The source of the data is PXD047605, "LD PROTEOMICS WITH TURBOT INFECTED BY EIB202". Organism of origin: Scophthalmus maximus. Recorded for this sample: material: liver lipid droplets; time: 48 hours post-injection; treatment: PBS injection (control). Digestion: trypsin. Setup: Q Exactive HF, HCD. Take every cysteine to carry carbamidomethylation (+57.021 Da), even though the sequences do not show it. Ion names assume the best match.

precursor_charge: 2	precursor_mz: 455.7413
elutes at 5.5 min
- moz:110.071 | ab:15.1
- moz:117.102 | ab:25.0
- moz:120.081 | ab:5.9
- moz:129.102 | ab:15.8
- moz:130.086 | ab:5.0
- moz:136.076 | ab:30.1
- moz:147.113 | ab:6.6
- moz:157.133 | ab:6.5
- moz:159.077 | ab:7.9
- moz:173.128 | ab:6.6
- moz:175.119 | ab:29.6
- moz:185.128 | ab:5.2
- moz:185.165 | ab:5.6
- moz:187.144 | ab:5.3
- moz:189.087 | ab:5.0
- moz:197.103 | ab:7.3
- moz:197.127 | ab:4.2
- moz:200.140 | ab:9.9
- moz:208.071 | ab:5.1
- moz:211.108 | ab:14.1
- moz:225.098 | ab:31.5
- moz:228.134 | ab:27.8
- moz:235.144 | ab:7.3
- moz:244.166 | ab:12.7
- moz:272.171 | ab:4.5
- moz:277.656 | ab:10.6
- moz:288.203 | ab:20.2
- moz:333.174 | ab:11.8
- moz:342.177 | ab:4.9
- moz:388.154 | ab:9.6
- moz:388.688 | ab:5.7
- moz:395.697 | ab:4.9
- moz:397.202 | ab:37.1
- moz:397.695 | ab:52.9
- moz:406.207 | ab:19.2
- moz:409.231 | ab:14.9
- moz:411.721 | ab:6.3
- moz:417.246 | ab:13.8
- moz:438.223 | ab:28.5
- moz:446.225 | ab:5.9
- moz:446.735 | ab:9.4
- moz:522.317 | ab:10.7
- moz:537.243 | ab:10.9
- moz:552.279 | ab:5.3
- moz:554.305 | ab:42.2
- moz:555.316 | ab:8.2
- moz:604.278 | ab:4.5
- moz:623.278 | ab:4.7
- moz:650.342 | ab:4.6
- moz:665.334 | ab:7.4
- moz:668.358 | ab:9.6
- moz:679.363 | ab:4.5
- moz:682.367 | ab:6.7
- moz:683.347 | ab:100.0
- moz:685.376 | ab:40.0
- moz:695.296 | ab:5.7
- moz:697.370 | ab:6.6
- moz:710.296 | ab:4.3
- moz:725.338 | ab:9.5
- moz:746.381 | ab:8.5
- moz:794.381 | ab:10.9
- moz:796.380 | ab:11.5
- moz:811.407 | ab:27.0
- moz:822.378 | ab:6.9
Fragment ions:
y1	175.119
y2	288.203
y3	417.246
y4	554.305
y4^2	277.656
y5	683.347
y5^2	342.177
y6	811.407
y6^2	406.207
b2	228.134
b5	623.278
y5-H2O	665.334
y5-H2O^2	333.174
y6-NH3	794.381
y6-H2O^2	397.202
y6-NH3^2	397.695
b2-NH3	211.108
a2	200.140
p-H2O^2	446.735
imm. H	110.071
Putative peptide: VQEHELR (99%)
Theoretical neutral mass: 909.4668 Da; Error: +1.3 ppm; Explained intensity: 52%; Backbone bonds with an ion: 6 of 6; Stretches of unproven order: none